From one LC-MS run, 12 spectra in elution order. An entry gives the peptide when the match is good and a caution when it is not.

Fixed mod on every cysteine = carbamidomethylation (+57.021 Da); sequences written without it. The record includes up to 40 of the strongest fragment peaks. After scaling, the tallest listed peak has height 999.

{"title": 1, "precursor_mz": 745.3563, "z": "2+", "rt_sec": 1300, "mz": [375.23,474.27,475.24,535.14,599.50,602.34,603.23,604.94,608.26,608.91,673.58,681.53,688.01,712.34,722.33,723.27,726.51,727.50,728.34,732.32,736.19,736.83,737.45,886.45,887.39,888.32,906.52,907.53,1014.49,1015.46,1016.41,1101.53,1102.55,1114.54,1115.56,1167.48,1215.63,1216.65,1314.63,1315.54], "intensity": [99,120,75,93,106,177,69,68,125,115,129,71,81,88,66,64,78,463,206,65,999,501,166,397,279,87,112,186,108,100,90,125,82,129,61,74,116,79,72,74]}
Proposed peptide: CLNSQHFQVAER isolated at M+1 (prob. 0.99)
Mods: only the fixed ones; Formula: C62H97N21O20S; Bond coverage: 8 of 11; Order not shown by the fragments: C1-L2, H6-F7, A10-E11
Explained peaks: 375.23 y3 +AER, 474.27 y4 +V, 602.34 y5 +Q, 886.45 y7 +HF, 1014.49 y8 +Q, 1101.53 y9 +S, 1215.63 y10 +N, 608.26 y10^2, 475.24 b4, 603.23 b5 +Q, 1015.46 b8 +HFQ, 1114.54 b9 +V, 1314.63 b11 +AE, 732.32 y6-NH3, 599.50 y10-H2O^2, 722.33 b6-H2O, 1167.48 b10-H2O, 712.34 a6, 736.19 p-H2O^2, 736.83 p-NH3^2, 1102.55 y9 isotope, 1115.56 b9 isotope, 1216.65 y10 isotope, 1315.54 b11 isotope

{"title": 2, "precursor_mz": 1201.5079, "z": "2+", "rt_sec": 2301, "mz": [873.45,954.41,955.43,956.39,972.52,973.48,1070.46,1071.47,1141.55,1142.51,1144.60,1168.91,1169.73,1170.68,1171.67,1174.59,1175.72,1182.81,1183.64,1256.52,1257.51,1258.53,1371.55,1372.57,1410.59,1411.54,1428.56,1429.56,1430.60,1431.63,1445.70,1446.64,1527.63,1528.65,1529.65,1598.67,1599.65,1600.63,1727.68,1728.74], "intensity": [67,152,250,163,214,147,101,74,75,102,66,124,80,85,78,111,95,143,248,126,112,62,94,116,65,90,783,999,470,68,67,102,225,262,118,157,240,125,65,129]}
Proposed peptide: LTAQMQEAVGDDADSM(ox)QEAMSR isolated at M+2 (prob. 0.50); alternatively LTAQMQEAVGDDADSMQEAM(ox)SR isolated at M+2 (prob. 0.35); alternatively LTAQMQEAVGDDADSM(ox)Q(deam)EAMSR isolated at M+1 (prob. 0.05)
Explained peaks (top candidate): 955.43 y8, 1070.46 y9 +D, 1141.55 y10 +A, 1256.52 y11 +D, 1371.55 y12 +D, 1428.56 y13 +G, 1527.63 y14 +V, 1598.67 y15 +A, 1727.68 y16 +E, 873.45 b8, 972.52 b9 +V, 1144.60 b11 +GD, 1445.70 b14 +DAD, 1410.59 y13-H2O, 1411.54 y13-NH3, 954.41 b9-H2O, 956.39 y8 isotope, 973.48 b9 isotope, 1071.47 y9 isotope, 1257.51 y11 isotope, 1528.65 y14 isotope

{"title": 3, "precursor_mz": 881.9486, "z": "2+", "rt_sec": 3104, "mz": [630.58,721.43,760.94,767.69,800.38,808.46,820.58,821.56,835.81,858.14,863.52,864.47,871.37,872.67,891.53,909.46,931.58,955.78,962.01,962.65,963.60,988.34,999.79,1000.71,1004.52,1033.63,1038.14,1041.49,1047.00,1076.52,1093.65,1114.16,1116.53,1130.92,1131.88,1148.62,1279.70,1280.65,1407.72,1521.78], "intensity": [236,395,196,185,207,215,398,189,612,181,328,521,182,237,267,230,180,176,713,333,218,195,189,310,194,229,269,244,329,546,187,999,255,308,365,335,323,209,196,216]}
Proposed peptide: LQLQMDAAAVEMSNLK isolated at M+1 (prob. 0.99)
Mods: none; Formula: C74H128N20O25S2; Bond coverage: 9 of 15; Order not shown by the fragments: L1-Q2, E11-K16
Explained peaks: 721.43 y6, 820.58 y7 +V, 891.53 y8 +A, 962.65 y9 +A, 1033.63 y10 +A, 1148.62 y11 +D, 1279.70 y12 +M, 1407.72 y13 +Q, 760.94 y14^2 +L, 800.38 b7, 871.37 b8 +A, 1041.49 b10 +AV, 872.67 p-H2O^2, 821.56 y7 isotope, 963.60 y9 isotope, 1280.65 y12 isotope

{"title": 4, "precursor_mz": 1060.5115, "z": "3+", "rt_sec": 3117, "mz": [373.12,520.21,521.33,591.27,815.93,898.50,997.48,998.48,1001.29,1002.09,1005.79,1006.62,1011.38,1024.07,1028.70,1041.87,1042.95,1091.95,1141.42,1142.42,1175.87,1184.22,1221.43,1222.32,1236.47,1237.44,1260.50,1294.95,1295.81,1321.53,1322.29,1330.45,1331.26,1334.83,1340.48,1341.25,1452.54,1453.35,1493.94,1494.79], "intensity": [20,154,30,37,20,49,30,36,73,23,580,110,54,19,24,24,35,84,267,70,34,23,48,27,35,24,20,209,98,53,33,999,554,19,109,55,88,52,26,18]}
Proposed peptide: KQHQITAAISNSFGFGGHNSVVCFAPFQE isolated at M+1 (prob. 0.85)
Mods: only the fixed ones; Formula: C142H208N40O42S; Bond coverage: 8 of 28; Order not shown by the fragments: K1-F15, G16-N19, S20-V21, P26-F27, Q28-E29
Explained peaks: 520.21 y4, 591.27 y5 +A, 898.50 y7 +CF, 997.48 y8 +V, 815.93 b15^2, 998.48 b19^2, 1091.95 b21^2 +SV, 1141.42 b22^2 +V, 1221.43 b23^2 +C, 1294.95 b24^2 +F, 1330.45 b25^2 +A, 1452.54 b27^2 +PF, 521.33 y4 isotope

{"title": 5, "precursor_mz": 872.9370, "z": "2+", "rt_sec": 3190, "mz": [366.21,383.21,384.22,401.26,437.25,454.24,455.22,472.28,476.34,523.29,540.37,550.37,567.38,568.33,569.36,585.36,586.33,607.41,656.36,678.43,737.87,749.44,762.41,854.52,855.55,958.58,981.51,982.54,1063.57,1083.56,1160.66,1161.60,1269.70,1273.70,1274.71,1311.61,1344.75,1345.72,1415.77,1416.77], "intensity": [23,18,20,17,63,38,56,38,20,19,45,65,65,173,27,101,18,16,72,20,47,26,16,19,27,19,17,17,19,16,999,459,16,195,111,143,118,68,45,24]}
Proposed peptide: SGNAAALPWQAAMSEIK (prob. 0.99)
Mods: none; Formula: C76H121N21O24S; Bond coverage: 8 of 16; Order not shown by the fragments: S1-A4, P8-Q10, S14-K17
Explained peaks: 476.34 y4, 607.41 y5 +M, 678.43 y6 +A, 749.44 y7 +A, 1160.66 y10 +PWQ, 1273.70 y11 +L, 1344.75 y12 +A, 1415.77 y13 +A, 401.26 b5, 472.28 b6 +A, 585.36 b7 +L, 1269.70 b13, 383.21 b5-H2O, 384.22 b5-NH3, 454.24 b6-H2O, 455.22 b6-NH3, 567.38 b7-H2O, 568.33 b7-NH3, 569.36 b7-NH3 isotope, 586.33 b7 isotope, 1161.60 y10 isotope, 1274.71 y11 isotope, 1345.72 y12 isotope, 1416.77 y13 isotope

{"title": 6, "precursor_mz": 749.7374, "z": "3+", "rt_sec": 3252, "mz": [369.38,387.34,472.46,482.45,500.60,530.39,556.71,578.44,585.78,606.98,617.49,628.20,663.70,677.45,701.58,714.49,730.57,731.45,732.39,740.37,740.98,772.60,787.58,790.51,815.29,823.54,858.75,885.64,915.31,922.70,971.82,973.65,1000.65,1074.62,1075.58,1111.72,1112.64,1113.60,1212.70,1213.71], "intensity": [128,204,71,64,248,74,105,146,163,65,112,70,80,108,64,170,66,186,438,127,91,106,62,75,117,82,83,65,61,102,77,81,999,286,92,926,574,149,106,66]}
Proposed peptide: RIGEGVVAGFAGSAADGLSLLER isolated at M+2 (prob. 0.85)
Mods: none; Formula: C97H161N29O32; Bond coverage: 8 of 22; Order not shown by the fragments: R1-A8, G9-A14, A15-D16, E22-R23
Explained peaks: 530.39 y4, 617.49 y5 +S, 730.57 y6 +L, 787.58 y7 +G, 973.65 y9 +AD, 732.39 y15^2, 815.29 b18^2, 915.31 b20^2 +SL, 971.82 b21^2 +L, 585.78 y12-H2O^2, 858.75 b19^2 or y18-NH3^2

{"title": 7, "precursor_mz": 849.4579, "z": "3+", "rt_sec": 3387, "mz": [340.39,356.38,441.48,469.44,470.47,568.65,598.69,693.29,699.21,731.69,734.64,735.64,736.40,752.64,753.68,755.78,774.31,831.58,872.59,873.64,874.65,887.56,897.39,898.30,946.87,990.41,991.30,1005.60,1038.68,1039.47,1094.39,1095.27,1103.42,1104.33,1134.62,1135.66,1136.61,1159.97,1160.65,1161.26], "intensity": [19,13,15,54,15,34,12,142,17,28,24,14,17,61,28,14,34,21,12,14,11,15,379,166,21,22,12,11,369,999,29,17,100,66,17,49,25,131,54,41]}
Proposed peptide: LLLEPSVPWITCPPALMVHSAGR isolated at M+2 (prob. 0.90)
Mods: only the fixed ones; Formula: C116H186N30O30S2; Bond coverage: 8 of 22; Order not shown by the fragments: P8-C12, P14-R23
Explained peaks: 1038.68 y10, 1135.66 y11 +P, 568.65 y11^2, 897.39 y16^2, 946.87 y17^2 +V, 990.41 y18^2 +S, 1103.42 y20^2 +EP, 1159.97 y21^2 +L, 340.39 b3 +LLL, 469.44 b4 +E, 752.64 b7 +PSV, 1094.39 y20-H2O^2, 734.64 b7-H2O, 831.58 b8-H2O, 470.47 b4 isotope, 735.64 b7-H2O isotope, 753.68 b7 isotope, 1136.61 y11 isotope

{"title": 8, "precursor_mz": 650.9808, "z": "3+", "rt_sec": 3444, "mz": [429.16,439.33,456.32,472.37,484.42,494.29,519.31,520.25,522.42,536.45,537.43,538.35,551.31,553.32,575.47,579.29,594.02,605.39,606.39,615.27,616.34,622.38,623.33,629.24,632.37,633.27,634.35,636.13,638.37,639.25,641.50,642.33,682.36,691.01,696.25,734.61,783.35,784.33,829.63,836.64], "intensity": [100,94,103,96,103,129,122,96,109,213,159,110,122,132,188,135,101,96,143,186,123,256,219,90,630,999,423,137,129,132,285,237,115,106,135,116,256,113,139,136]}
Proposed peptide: MESTLYELSLTEAMGFK isolated at M+1 (prob. 0.60)
Explained peaks: 553.32 y5, 682.36 y6 +E, 783.35 y7 +T, 484.42 b8^2, 784.33 y7 isotope

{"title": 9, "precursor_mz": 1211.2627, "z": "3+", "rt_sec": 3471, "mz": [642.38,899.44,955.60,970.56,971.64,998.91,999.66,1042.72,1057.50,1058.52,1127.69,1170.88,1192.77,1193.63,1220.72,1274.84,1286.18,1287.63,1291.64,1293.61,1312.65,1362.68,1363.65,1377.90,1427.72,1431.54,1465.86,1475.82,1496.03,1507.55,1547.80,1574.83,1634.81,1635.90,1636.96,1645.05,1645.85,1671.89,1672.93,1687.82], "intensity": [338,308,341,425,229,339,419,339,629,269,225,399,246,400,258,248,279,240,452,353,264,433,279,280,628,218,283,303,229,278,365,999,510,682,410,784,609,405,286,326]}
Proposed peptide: ESLKLDGVQDFEWSPVEPVLAAYSAEQGNQPAR isolated at M+1 (prob. 0.90)
Mods: none; Formula: C161H244N42O54; Bond coverage: 13 of 32; Order not shown by the fragments: E1-W13, P15-E17, S24-A25, G28-Q30, P31-R33
Explained peaks: 642.38 y6, 899.44 y8 +EQ, 1057.50 y10 +SA, 1220.72 y11 +Y, 1291.64 y12 +A, 1362.68 y13 +A, 1475.82 y14 +L, 1574.83 y15 +V, 1671.89 y16 +P, 998.91 y19^2 +PVE, 1042.72 y20^2 +S, 1547.80 b13, 1634.81 b14 +S, 1170.88 b21^2, 1287.63 b23^2 +AY, 1431.54 b26^2 +SAE, 1645.05 b30^2, 1635.90 b30-H2O^2, 970.56 b9 or y9, 1058.52 y10 isotope, 1363.65 y13 isotope, 1672.93 y16 isotope

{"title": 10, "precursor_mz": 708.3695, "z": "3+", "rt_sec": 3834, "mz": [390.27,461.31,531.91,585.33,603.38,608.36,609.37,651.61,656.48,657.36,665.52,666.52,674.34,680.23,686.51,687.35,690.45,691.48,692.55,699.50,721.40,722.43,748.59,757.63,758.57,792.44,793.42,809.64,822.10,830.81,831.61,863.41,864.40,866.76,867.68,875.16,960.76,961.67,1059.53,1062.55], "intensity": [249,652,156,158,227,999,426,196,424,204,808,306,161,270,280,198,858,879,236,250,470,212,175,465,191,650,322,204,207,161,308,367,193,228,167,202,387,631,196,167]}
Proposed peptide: SLTAMVDELVAQAALFAQDK isolated at M+2 (prob. 0.99)
Mods: none; Formula: C93H153N23O31S; Bond coverage: 10 of 19; Order not shown by the fragments: S1-A4, D7-V10, A11-Q12, Q18-K20
Explained peaks: 390.27 y3 +QDK, 461.31 y4 +A, 608.36 y5 +F, 721.40 y6 +L, 792.44 y7 +A, 863.41 y8 +A, 1062.55 y10 +AQ, 531.91 y10^2, 809.64 y15^2, 875.16 y16^2 +M, 603.38 b6, 1059.53 b10, 665.52 b13^2 +AQA, 757.63 b15^2 +AL, 866.76 b17^2 +FA, 585.33 b6-H2O, 656.48 b13-H2O^2, 748.59 b15-H2O^2, 822.10 b16-H2O^2, 609.37 y5 isotope, 722.43 y6 isotope, 793.42 y7 isotope, 864.40 y8 isotope

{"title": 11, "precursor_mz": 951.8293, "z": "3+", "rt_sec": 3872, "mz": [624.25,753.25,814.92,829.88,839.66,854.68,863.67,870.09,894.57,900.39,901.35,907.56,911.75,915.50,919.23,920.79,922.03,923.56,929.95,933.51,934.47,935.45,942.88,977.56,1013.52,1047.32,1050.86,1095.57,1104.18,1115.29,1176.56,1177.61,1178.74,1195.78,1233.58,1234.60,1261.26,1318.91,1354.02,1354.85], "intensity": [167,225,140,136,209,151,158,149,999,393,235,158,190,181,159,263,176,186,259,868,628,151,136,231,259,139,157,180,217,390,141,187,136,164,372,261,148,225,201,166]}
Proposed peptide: ALISIINPHAVYTILGYLFECMDAK isolated at M+1 (prob. 0.80); alternatively ALISIIN(deam)PHAVYTILGYLFECMDAK (prob. 0.10)
Explained peaks (top candidate): 624.25 y5, 753.25 y6 +E, 900.39 y7 +F, 1013.52 y8 +L, 1176.56 y9 +Y, 1233.58 y10 +G, 920.79 b17^2, 977.56 b18^2 +L, 1050.86 b19^2 +F, 1115.29 b20^2 +E, 1354.02 b24^2, 911.75 b17-H2O^2 or y15^2, 901.35 y7 isotope

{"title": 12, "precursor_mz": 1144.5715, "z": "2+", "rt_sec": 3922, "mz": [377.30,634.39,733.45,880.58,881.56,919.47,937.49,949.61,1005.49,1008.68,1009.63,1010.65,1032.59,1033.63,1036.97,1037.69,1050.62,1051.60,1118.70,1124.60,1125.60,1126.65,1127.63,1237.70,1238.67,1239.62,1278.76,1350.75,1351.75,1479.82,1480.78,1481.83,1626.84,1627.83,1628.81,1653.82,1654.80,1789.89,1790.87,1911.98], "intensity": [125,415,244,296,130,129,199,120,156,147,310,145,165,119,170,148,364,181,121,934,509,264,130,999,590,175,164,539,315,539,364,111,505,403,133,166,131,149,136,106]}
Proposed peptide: ITGPEYFEIIDEFVSAVMAR isolated at M+1 (prob. 0.99)
Mods: none; Formula: C105H159N23O32S; Bond coverage: 13 of 19; Order not shown by the fragments: I1-T2, P4-E5, S15-V17, M18-R20
Explained peaks: 377.30 y3 +MAR, 634.39 y6 +SAV, 733.45 y7 +V, 880.58 y8 +F, 1009.63 y9 +E, 1124.60 y10 +D, 1237.70 y11 +I, 1350.75 y12 +I, 1479.82 y13 +E, 1626.84 y14 +F, 1789.89 y15 +Y, 1008.68 y17^2 +PE, 1036.97 y18^2 +G, 937.49 b8, 1050.62 b9 +I, 1278.76 b11 +ID, 1653.82 b14 +EFV, 919.47 b8-H2O, 1032.59 b9-H2O, 881.56 y8 isotope, 1010.65 y9 isotope, 1033.63 b9-H2O isotope, 1051.60 b9 isotope, 1125.60 y10 isotope, 1238.67 y11 isotope, 1351.75 y12 isotope, 1480.78 y13 isotope, 1627.83 y14 isotope, 1654.80 b14 isotope, 1790.87 y15 isotope

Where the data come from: Source species: Chlamydomonas reinhardtii. Recorded for this sample: run type: fraction series; material: whole cells; fraction: 50. Enzyme: trypsin. Fragmentation: CID. MS2 resolution: low (0.5 m/z tolerance).